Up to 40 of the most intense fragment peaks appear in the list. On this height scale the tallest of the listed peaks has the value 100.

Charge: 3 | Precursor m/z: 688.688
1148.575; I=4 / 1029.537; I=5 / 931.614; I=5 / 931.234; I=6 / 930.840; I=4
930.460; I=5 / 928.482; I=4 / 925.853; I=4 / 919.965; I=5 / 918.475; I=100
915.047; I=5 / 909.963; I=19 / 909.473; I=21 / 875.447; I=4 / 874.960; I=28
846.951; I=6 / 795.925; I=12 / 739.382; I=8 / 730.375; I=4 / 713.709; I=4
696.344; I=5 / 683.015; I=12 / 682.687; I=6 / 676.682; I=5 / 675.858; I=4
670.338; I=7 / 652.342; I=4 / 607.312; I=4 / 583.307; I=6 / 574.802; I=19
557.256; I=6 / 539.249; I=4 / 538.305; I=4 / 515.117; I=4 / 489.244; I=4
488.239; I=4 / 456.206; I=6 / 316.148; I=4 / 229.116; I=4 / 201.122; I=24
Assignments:
574.802 → y(10)²⁺
739.382 → y(13)²⁺ +ESI
795.925 → y(14)²⁺ +L
874.960 → y(16)²⁺ +GT
918.475 → y(17)²⁺ +S
229.116 → b(2) +DL
316.148 → b(3) +S
730.375 → y(13)-H2O²⁺
909.473 → y(17)-H2O²⁺
909.963 → y(17)-NH3²⁺
456.206 → b(5)-H2O
201.122 → a(2)
682.687 → precursor-H2O³⁺
683.015 → precursor-NH3³⁺
Likeliest peptide: DLSGTLESIPDKLKEFGNT
Posterior probability: 0.90
Explained intensity: 69%
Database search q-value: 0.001
Protein: Apolipoprotein C-I (Apoc1, P34928)
Protein's organism: Mus musculus
Measured neutral mass: 2063.042 Da

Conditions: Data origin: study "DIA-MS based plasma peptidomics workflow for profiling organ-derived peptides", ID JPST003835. The sample was sourced from Mus musculus. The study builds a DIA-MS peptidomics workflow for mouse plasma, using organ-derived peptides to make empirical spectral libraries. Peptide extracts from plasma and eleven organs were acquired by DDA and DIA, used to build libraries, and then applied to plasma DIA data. Conditions of this sample: material: plasma; extract: endogenous peptide extract. The peptides were not produced by a protease digestion step. Recorded on timsTOF HT.